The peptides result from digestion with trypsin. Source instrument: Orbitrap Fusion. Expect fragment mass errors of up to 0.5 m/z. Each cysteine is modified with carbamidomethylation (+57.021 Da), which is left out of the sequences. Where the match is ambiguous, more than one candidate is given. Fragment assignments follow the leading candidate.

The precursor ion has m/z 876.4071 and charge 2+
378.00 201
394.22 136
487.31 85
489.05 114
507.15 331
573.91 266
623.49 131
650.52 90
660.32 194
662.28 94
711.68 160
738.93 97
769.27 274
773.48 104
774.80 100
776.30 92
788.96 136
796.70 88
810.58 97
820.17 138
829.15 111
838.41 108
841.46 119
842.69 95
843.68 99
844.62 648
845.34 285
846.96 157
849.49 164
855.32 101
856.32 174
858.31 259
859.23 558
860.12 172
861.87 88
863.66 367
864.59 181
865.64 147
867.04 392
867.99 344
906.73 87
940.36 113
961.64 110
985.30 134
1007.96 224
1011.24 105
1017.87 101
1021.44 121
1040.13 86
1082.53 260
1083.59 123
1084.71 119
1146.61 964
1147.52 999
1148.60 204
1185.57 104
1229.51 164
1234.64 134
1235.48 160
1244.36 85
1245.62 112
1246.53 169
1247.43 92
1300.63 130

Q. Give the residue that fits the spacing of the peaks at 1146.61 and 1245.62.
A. A residue mass of 99.07, that of valine (V), matches the observed gap of 99.01.

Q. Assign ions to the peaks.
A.
mz,ion
660.32,y5
773.48,y6 +L
1146.61,y9 +PM[Oxidation]E
573.91,y9^2
1245.62,y10 +V
623.49,y10^2
378.00,b3 +[Acetyl]-ATY
507.15,b4 +E
1229.51,b10
1300.63,b11 +A
867.04,precursor-18^2

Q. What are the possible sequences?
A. [Acetyl]-ATYEVPM[Oxidation]ELHAYNR
Assignment confidence: 99%

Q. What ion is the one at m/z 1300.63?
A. That's b11 at m/z 1300.63, in other words the first 11 residues (ATYEVPMELHA), charge 1+.

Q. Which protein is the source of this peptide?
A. Xaa-Pro dipeptidase (KP509_33G031100, A0A8T2QQ57), residues 2 to 15.